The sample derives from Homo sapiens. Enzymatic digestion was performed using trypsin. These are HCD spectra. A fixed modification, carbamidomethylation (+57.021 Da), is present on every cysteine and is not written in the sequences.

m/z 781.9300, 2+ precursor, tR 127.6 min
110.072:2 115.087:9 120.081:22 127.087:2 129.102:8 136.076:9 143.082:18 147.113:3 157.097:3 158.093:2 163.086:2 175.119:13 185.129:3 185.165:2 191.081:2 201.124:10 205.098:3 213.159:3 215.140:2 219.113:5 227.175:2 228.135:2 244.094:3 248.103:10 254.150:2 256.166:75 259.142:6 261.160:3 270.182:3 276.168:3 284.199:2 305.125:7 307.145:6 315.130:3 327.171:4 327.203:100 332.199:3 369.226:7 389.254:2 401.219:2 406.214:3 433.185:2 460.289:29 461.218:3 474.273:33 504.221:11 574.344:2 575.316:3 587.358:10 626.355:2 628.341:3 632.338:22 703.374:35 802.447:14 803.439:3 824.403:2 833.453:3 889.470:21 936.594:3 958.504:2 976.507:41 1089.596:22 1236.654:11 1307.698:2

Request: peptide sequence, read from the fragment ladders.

Precursor (2+) at m/z 781.9300: neutral mass 1561.845 Da.

y ladder, starting at 19.018 for water plus a proton, read from the C-terminus:
y1 175.119: +156.101 = R
y2 276.168: +101.049 = T
y3 389.254: +113.086 = L/I
y4 460.289: +71.035 = A
y5 575.316: +115.027 = D
y6 632.338: +57.022 = G
y7 703.374: +71.036 = A
y8 802.447: +99.073 = V
y9 889.470: +87.023 = S
y10 976.507: +87.037 = S
y11 1089.596: +113.089 = L/I
y12 1236.654: +147.058 = F
y13 1307.698: +71.044 = A
How far from the last y ion to MH+? 255.15 = a gap that may be R + V (this step gives no order)

The b ions, taken from the N-terminus, build up from a proton (1.007):
b 143.082: +142.075 = a gap consistent with A + A
b 256.166: +113.084 = L/I
b 327.203: +71.037 = A
b 474.273: +147.070 = F
b 587.358: +113.085 = L/I

Partial sequence: (142.075 Da)LAFLSSVAGDALTR. L is written for L/I.

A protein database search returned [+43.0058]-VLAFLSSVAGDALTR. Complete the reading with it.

- [+43.0058]-V: calculated 142.074, observed 142.075
Its calculated mass is 1561.846 Da, and the precursor gives 1561.845.

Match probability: 99%
Peaks accounted for: [(327.203, "b3"), (256.166, "b2"), (976.507, "y10"), (703.374, "y7"), (474.273, "b4"), (460.289, "y4"), (632.338, "y6"), (1089.596, "y11"), (120.081, "immonium F"), (889.470, "y9"), (143.082, "b1"), (802.447, "y8"), (175.119, "y1"), (1236.654, "y12"), (201.124, "LS internal"), (587.358, "b5"), (115.087, "a1"), (259.142, "y2-17"), (219.113, "AF internal"), (276.168, "y2"), (185.129, "LA internal"), (575.316, "y5"), (332.199, "LAF internal"), (315.130, "AGDA internal"), (261.160, "FL internal"), (244.094, "AGD internal"), (389.254, "y3"), (1307.698, "y13"), (958.504, "y10-18"), (215.140, "LT internal"), (228.135, "VAG internal"), (158.093, "y1-17")]